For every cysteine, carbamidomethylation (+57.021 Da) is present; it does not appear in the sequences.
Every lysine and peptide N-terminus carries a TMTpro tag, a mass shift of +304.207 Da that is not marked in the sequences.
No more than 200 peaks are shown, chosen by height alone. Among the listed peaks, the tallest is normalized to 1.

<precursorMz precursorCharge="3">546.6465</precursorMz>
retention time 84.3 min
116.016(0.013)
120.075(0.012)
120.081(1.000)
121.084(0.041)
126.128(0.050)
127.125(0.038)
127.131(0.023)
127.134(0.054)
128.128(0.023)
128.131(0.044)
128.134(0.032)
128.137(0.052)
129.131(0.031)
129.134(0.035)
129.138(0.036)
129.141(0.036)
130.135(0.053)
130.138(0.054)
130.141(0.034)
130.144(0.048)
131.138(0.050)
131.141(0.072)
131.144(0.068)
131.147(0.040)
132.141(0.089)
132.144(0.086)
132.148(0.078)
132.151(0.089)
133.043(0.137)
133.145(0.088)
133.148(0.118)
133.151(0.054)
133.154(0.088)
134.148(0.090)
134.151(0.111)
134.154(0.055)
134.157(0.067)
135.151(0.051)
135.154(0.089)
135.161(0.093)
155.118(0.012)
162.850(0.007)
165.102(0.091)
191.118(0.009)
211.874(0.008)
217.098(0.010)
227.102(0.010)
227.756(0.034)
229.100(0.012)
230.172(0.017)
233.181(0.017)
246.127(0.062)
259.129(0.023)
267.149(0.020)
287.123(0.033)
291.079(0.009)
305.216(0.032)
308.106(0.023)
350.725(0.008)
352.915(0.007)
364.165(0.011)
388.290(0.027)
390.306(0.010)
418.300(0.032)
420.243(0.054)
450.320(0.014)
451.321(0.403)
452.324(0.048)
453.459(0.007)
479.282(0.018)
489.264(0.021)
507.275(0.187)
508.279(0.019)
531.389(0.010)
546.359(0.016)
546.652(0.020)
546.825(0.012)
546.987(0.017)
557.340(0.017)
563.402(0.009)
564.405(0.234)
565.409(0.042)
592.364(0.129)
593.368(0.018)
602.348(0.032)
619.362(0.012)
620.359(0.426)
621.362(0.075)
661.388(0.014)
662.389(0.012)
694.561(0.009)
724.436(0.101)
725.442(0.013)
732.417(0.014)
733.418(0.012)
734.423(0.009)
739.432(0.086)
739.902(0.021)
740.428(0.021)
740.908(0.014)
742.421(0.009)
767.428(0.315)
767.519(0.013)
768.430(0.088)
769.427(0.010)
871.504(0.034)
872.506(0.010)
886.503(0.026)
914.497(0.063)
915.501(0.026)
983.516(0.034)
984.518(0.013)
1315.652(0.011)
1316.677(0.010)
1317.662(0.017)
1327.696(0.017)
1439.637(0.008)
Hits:
1. DSLFFCLK: 0.99
Modified residues: only the fixed ones
Molecular formula: C64[13C]14H122N12[15N]4O19S
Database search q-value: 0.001
Source protein: Fanconi anemia group A protein (FANCA, O15360)
Residues whose order the peaks leave open: none
Peak identities: 120.081 is imm. F, 121.084 is imm. F iso1, 126.128 is reporter, 127.125 is reporter, 127.131 is reporter, 127.134 is reporter, 128.128 is reporter, 128.131 is reporter, 128.134 is reporter, 128.137 is reporter, 129.131 is reporter, 129.134 is reporter, 129.138 is reporter, 129.141 is reporter, 130.135 is reporter, 130.138 is reporter, 130.141 is reporter, 130.144 is reporter, 131.138 is reporter, 131.141 is reporter, 131.144 is reporter, 131.147 is reporter, 132.141 is reporter, 132.144 is reporter, 132.148 is reporter, 132.151 is reporter, 133.043 is imm. C(cam), 133.145 is reporter, 133.148 is reporter, 133.151 is reporter, 133.154 is reporter, 134.148 is reporter, 134.151 is reporter, 134.154 is reporter, 134.157 is reporter, 135.151 is reporter, 135.154 is reporter, 135.161 is reporter, 305.216 is whole tag, 308.106 is int(FC), 420.243 is b1, 451.321 is y1, 452.324 is y1 iso1, 479.282 is a2, 489.264 is b2-H2O, 507.275 is b2, 508.279 is b2 iso1, 564.405 is y2, 565.409 is y2 iso1, 592.364 is a3, 593.368 is a3 iso1, 602.348 is b3-H2O, 620.359 is b3, 621.362 is b3 iso1, 724.436 is y3, 725.442 is y3 iso1, 739.432 is a4, 767.428 is b4, 768.430 is b4 iso1, 769.427 is b4 iso2, 871.504 is y4, 872.506 is y4 iso1, 886.503 is a5, 914.497 is b5, 915.501 is b5 iso1

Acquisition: Derived from Homo sapiens. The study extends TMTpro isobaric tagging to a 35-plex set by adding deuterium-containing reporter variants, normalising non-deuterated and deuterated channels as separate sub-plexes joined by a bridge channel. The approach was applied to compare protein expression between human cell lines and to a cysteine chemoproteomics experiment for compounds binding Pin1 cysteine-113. Sample conditions: material: cells. Digestion of the proteins employed trypsin. Fragmentation type: HCD.